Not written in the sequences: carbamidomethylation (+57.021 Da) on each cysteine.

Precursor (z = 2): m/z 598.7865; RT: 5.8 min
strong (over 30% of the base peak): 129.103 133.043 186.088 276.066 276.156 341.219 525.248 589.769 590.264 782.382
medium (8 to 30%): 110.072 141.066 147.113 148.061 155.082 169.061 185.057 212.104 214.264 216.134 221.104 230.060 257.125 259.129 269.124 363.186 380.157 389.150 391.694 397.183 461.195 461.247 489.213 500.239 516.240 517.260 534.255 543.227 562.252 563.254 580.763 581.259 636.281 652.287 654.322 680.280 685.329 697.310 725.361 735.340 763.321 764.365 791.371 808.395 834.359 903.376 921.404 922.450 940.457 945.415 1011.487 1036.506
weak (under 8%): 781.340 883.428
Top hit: ANAGTPGAGHTDK
How sure: 99%
Modified residues: none
Chemical formula: C48H77N17O19
Calculated monoisotopic mass: 1195.5582 Da
Precursor error: +0.2 ppm
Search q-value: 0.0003
Protein: Pyridoxal-dependent decarboxylase domain-containing protein 1 (pdxdc1, Q66HY8)
Protein positions: 224-236
Measured neutral mass: 1195.558 Da
Residues whose order the peaks leave open: A1-N2, G7-H10, T11-D12
Ions assigned:
110.07 → Imm-H
129.10 → y1-18
147.11 → y1
169.06 → b2-17
186.09 → b2
257.13 → b3
363.19 → y3
391.69 → y8^2
397.18 → b5-18
685.33 → y7
764.37 → y8-18
782.38 → y8
883.43 → y9
940.46 → y10
1011.49 → y11

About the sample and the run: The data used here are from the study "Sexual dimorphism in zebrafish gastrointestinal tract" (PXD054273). Sample species: Danio rerio. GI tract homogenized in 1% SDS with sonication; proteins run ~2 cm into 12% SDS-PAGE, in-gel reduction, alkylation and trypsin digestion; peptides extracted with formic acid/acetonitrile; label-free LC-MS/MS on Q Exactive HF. Sample details: material: gastrointestinal tract. The protease used was trypsin. Run on Q Exactive HF, fragmented with HCD.